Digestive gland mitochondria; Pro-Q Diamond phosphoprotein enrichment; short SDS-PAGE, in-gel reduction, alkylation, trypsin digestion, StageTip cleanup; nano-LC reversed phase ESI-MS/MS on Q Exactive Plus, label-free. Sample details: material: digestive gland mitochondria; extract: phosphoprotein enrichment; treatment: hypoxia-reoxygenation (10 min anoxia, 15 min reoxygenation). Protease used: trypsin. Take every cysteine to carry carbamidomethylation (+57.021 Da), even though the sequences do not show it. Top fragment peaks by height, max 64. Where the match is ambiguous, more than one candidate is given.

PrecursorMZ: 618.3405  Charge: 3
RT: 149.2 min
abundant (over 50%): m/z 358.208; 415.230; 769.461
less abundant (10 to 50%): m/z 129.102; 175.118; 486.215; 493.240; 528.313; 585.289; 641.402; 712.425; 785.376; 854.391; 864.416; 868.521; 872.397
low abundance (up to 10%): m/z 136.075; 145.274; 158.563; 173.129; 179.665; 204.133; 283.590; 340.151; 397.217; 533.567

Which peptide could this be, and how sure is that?
QDLEVAESIVGAILGPGGK
Match confidence: 99%

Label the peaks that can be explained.
129.102 = y1-18, 204.133 = y2, 340.151 = b3-17, 358.208 = y4, 415.230 = y5, 486.215 = b4, 528.313 = y6, 585.289 = b5, 641.402 = y7, 712.425 = y8, 769.461 = y9, 785.376 = b7, 854.391 = b8-18, 868.521 = y10, 872.397 = b8